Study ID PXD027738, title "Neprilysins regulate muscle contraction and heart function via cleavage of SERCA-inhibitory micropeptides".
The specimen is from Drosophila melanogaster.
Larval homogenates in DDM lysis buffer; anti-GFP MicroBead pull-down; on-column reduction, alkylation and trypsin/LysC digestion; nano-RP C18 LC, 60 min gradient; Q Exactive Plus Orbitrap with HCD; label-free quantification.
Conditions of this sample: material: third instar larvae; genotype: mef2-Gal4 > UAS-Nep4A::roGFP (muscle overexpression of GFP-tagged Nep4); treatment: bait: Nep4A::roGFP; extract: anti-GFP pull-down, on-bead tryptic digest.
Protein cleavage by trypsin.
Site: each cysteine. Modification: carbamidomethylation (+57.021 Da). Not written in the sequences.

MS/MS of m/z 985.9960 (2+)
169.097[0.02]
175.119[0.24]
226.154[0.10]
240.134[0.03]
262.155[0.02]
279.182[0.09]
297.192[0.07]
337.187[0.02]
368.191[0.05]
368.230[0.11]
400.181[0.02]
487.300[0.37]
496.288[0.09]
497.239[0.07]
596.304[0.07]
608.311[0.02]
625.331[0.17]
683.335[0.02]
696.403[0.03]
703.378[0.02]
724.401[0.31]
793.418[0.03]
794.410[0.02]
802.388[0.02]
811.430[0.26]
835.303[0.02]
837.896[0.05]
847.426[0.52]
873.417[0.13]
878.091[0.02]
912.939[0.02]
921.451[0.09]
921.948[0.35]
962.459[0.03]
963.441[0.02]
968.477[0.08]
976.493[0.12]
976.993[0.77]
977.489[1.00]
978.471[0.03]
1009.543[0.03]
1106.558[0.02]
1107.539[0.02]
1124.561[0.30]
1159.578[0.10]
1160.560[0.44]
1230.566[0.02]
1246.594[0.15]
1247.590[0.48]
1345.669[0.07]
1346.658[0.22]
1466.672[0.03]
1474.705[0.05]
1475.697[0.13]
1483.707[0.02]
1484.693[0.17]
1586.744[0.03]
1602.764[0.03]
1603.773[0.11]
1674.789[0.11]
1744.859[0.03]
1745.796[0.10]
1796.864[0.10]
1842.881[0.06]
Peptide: KPAAQEVSPTN[+0.9840]GSSEPSKR [0.99]
Mods: deamidation on N11
Cleavages seen: 13 of 18
Neutral mass: 1969.977 Da
Fragment matches: internal PA 169.097 | y1 175.119 | b2 226.154 | internal PAA 240.134 | b3-H2O 279.182 | b3 297.192 | internal PAAQ 368.191 | b4 368.230 | internal AAQE 400.181 | y4 487.300 | b5 496.288 | internal PAAQE 497.239 | internal PAAQEV 596.304 | b6-NH3 608.311 | b6 625.331 | a7 696.403 | y6 703.378 | b7 724.401 | b8-H2O 793.418 | b8-NH3 794.410 | y15++ 802.388 | b8 811.430 | y16++ 837.896 | y8 847.426 | y17++ 873.417 | y18-H2O++ 912.939 | y18++ 921.948 | y9 962.459 | precursor-H2O++ 976.993 | precursor-NH3++ 977.489 | b10 1009.543 | b11-H2O 1106.558 | b11-NH3 1107.539 | b11 1124.561 | y11 1160.560 | y12-NH3 1230.566 | y12 1247.590 | y13 1346.658 | b15-H2O 1466.672 | y14 1475.697 | b15 1484.693 | y15-NH3 1586.744 | y15 1603.773 | y16 1674.789 | b18 1796.864 | y18 1842.881